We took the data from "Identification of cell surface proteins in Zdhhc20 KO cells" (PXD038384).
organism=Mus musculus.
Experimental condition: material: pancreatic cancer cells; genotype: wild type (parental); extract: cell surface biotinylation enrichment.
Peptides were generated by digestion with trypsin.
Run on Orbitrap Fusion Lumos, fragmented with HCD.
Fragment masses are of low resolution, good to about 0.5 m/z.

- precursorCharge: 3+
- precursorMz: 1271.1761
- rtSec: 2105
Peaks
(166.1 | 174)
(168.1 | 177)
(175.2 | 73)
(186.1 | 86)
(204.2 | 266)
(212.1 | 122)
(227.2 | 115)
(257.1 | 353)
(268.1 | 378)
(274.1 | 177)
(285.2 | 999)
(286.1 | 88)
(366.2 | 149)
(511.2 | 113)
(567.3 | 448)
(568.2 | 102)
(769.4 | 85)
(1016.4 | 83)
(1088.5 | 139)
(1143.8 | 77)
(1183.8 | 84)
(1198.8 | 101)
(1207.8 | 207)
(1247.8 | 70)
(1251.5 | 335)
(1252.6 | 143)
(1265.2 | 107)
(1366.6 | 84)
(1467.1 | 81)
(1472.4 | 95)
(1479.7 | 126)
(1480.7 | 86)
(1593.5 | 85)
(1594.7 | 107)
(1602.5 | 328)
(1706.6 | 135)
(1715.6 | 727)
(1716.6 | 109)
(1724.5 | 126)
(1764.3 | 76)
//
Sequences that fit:
- FHPEPYGLEDDQRS[+79.9663]MGYDDLDYGMMSDYGTAR (prob. 60%)
- FHPEPY[+79.9663]GLEDDQRSMGYDDLDYGMMSDYGTAR (prob. 25%)
Positional isomers that this scan does not fully resolve.
Annotated peaks for the leading candidate: 175.2 (y1) | 567.3 (y5) | 769.4 (y7) | 1088.5 (y10) | 1251.5 (y11) | 1366.6 (y12) | 1479.7 (y13) | 1594.7 (y14) | 1715.6 (y29^2+) | 1764.3 (y30^2+) | 285.2 (b2) | 511.2 (b4) | 1472.4 (y26-H3PO4^2+) | 257.1 (a2) | 1602.5 (y27^2+ or y28-H3PO4^2+) | 1724.5 (b29-H2O^2+ or b29-NH3^2+) | 568.2 (y5 isotope) | 1252.6 (y11 isotope) | 1480.7 (y13 isotope)